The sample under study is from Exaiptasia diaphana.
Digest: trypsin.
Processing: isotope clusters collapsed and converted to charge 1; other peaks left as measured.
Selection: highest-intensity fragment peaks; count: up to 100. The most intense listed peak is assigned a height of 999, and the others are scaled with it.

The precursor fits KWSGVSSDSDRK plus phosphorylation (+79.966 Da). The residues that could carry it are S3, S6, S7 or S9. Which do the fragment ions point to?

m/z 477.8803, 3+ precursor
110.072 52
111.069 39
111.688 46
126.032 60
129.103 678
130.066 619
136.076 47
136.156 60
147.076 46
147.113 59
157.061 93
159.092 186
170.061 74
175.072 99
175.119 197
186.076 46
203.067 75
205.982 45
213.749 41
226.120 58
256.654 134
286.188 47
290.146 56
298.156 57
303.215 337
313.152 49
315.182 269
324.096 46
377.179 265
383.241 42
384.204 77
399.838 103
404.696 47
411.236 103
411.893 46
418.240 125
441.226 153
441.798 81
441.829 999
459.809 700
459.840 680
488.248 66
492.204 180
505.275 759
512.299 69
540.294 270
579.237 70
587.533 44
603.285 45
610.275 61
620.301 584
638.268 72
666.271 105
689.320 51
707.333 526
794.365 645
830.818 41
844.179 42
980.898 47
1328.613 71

ion(s): b5 at 638.268 and y7 at 794.365 | fits: S3 | does not fit: S6. When tested against b5 at 638.268, y6 at 707.333 and y7 at 794.365, the placement at S3 holds and the placement at S7 does not. Ion evidence (y4 at 505.275, y5 at 620.301 and y7 at 794.365) fits S3, not S9. The residue carrying it is S3: KWS(+79.97)GVSSDSDRK.

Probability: 99%
Peak annotations: y1-H2O = 129.10, int. SS-CO = 147.08, y1 = 147.11, int. SS-H2O = 157.06, W immonium = 159.09, int. SS = 175.07, int. SD = 203.07, y2-NH3 = 286.19, b2-NH3 = 298.16, y2 = 303.22, b2 = 315.18, int. S(+79.97)GV = 324.10, b3-H3PO4 = 384.20, y3 = 418.24, b4-H3PO4 = 441.23, y4-NH3 = 488.25, y4 = 505.28, b5-H3PO4 = 540.29, a5 = 610.28, y5 = 620.30, b5 = 638.27, y6-H2O = 689.32, y6 = 707.33, y7 = 794.37